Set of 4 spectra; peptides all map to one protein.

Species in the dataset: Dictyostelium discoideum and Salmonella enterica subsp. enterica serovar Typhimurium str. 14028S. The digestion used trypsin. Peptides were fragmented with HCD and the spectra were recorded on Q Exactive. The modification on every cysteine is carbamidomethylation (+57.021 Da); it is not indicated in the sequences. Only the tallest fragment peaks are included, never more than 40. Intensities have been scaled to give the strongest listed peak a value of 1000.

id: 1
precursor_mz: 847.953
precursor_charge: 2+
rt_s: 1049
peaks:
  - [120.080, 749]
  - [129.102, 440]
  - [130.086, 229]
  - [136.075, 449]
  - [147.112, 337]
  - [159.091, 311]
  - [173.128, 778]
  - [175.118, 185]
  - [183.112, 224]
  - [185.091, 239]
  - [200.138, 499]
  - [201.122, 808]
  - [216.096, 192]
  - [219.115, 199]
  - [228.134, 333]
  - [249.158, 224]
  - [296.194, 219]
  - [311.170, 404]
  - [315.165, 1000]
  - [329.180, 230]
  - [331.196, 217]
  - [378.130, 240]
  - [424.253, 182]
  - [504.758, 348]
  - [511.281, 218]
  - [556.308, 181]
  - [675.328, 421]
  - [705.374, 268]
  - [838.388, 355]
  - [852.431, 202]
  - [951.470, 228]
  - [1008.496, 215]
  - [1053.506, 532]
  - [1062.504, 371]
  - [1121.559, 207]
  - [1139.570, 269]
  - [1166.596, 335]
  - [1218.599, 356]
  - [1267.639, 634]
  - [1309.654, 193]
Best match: SINITINSFGATELSK [0.99]
Identified fragments: y1 (147.112), y7 (705.374), y8 (852.431), y10 (1053.506), y11 (1166.596), y12 (1267.639), b2 (201.122), b3 (315.165), y1-18 (129.102), y1-17 (130.086), b2-18 (183.112), b5-18 (511.281), a2 (173.128), int. IN-28 (200.138), int. IN (228.134), int. NIT-18 (311.170), int. NIT (329.180), imm. F (120.080)

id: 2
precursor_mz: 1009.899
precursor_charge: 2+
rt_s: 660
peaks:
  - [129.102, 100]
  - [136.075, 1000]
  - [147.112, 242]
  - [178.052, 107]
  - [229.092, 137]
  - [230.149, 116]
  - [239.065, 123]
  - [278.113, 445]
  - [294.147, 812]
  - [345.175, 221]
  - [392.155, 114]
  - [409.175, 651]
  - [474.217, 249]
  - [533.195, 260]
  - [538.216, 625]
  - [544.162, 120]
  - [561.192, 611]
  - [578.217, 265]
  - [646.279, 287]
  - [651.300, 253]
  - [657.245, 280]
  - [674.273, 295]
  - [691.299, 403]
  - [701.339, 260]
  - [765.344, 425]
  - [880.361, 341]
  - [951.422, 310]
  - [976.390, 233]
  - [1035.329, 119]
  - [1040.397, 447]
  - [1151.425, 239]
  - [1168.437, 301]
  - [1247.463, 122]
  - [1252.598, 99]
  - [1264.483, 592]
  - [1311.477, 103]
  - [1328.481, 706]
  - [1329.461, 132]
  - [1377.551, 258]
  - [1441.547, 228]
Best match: ADYNNLCQCDNLEDM[Oxidation]K [0.99]
Identified fragments: y1 (147.112), y2 (294.147), y3 (409.175), y4 (538.216), y5 (651.300), y6 (765.344), y7 (880.361), y8 (1040.397), y10 (1328.481), y11 (1441.547), b5 (578.217), b6 (691.299), y1-18 (129.102), y2-64 (230.149), y3-64 (345.175), y4-64 (474.217), y6-64 (701.339), y9-17 (1151.425), y10-64 (1264.483), y10-17 (1311.477), b5-17 (561.192), b6-17 (674.273), int. NN (229.092), int. YN (278.113), int. YNN (392.155), imm. Y (136.075)

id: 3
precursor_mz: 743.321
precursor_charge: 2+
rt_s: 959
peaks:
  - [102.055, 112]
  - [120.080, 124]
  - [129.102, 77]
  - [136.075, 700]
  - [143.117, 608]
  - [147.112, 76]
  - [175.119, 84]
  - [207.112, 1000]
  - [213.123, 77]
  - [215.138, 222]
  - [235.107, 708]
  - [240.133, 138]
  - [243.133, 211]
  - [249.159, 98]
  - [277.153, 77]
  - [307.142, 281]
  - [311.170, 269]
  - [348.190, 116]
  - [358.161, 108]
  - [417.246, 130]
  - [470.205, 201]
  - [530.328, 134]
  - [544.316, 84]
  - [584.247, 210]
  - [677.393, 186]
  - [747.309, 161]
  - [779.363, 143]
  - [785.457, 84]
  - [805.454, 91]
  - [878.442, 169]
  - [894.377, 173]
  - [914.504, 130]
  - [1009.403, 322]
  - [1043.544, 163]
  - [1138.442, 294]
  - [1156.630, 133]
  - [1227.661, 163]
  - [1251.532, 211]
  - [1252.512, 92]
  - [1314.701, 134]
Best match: AYLEDFYNYCK [0.99]
Identified fragments: y1 (147.112), y2 (307.142), y3 (470.205), y4 (584.247), y5 (747.309), y6 (894.377), y7 (1009.403), y8 (1138.442), y9 (1251.532), b2 (235.107), b3 (348.190), y1-18 (129.102), a2 (207.112), int. LE-28 (215.138), int. LE (243.133), int. YL-28 (249.159), int. YL (277.153), int. LED (358.161), imm. E (102.055), imm. F (120.080), imm. Y (136.075)

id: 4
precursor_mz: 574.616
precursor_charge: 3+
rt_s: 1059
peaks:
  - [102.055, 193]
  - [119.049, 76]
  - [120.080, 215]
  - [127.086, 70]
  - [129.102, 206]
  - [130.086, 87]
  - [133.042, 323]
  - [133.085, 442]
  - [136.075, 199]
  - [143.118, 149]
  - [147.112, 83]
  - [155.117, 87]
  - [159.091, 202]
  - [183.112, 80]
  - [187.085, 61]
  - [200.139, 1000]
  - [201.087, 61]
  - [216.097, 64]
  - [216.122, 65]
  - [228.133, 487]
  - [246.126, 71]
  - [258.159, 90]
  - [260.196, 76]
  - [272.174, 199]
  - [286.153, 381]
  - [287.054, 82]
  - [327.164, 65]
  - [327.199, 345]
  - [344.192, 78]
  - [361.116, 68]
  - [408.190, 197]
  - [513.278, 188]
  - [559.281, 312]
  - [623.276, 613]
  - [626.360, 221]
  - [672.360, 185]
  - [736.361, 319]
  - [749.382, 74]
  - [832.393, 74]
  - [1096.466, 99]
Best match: NIVWIAECISQNM[Oxidation]K [0.99]
Identified fragments: y1 (147.112), y3 (408.190), y5 (623.276), y6 (736.361), y9 (1096.466), b2 (228.133), b3 (327.199), b4 (513.278), b5 (626.360), y1-18 (129.102), y1-17 (130.086), y3-64 (344.192), y5-64 (559.281), y6-64 (672.360), y7-64 (832.393), a2 (200.139), int. AE (201.087), int. SQ (216.097), int. VW-28 (258.159), int. VW (286.153), int. AEC (361.116), imm. E (102.055), imm. C(cam) (133.042), imm. W (159.091)

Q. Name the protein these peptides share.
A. V-type proton ATPase subunit d (vatD-1, P54641, Dictyostelium discoideum).

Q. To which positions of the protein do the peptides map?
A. ADYNNLCQCDNLEDMK (37-52), AYLEDFYNYCK (194-204), SINITINSFGATELSK (226-241), NIVWIAECISQNMK (333-346).

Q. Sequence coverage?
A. The sequence coverage is 57 of 356 residues, equal to 16%.